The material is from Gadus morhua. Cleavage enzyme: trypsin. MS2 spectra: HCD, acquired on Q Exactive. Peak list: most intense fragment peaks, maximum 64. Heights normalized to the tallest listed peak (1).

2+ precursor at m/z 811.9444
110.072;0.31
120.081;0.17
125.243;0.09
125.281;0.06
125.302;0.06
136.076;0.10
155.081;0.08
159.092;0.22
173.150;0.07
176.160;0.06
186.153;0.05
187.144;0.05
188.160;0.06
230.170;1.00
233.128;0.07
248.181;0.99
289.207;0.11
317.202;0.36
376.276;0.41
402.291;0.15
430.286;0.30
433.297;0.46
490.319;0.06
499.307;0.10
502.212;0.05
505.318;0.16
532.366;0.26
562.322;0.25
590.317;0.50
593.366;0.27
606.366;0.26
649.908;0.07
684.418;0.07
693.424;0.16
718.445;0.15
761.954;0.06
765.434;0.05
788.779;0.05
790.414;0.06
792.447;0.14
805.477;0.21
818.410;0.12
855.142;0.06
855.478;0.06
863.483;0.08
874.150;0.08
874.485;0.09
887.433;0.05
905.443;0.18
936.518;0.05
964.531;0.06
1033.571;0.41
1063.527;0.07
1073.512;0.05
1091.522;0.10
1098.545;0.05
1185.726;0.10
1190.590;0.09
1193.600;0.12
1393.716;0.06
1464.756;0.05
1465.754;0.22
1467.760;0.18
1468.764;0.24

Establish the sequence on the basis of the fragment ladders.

With a charge of 2+, the precursor at m/z 811.9444 amounts to 1621.874 Da as a neutral molecule.

y ions: C-terminus first, starting mass water plus a proton (19.018):
y1 376.276: +357.258 = K(+229.16)
y2 433.297: +57.021 = G
y3 532.366: +99.069 = V
y4 718.445: +186.079 = W
y5 805.477: +87.032 = S
y6 936.518: +131.041 = M
y7 1033.571: +97.053 = P
y8 1193.600: +160.029 = C(+57.02)
Step from the final y ion to the whole peptide (MH+): 429.28 = a gap that may be L/I + S, or T + V, after taking off the terminal +229.16 (this step gives no order)

In the b series, reading runs from the N-terminus and begins at a proton (1.007):
b1 317.202: +316.195 = S with the terminal +229.16
b2 430.286: +113.084 = L/I
b3 590.317: +160.031 = C(+57.02)
b5 818.410: +228.093 = a gap that may be D + L/I, or E + V, or M + P, or N + N (this step gives no order)
b6 905.443: +87.033 = S
b7 1091.522: +186.079 = W
b8 1190.590: +99.068 = V
MH+ less water exceeds the last b ion by 414.28, corresponding to a gap that may be G + K(+229.16) (this step gives no order)

The match is [+229.1629]-SLC[+57.0215]PMSWVGK[+229.1629] (calculated mass 1621.873 Da). The mass differences alone cannot distinguish L from I.

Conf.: 0.99
Identified fragments: 376.28 -> y1 +K[+229.1629], 433.30 -> y2 +G, 532.37 -> y3 +V, 718.45 -> y4 +W, 805.48 -> y5 +S, 936.52 -> y6 +M, 1033.57 -> y7 +P, 1193.60 -> y8 +C[+57.0215], 317.20 -> b1 +[+229.1629]-S, 430.29 -> b2 +L, 590.32 -> b3 +C[+57.0215], 818.41 -> b5 +PM, 905.44 -> b6 +S, 1091.52 -> b7 +W, 1190.59 -> b8 +V, 887.43 -> b6-H2O, 1073.51 -> b7-H2O, 289.21 -> a1, 402.29 -> a2, 562.32 -> a3, 790.41 -> a5, 1063.53 -> a7, 502.21 -> int(LC[+57.0215]PM), 159.09 -> imm W, 230.17 -> cleaved tag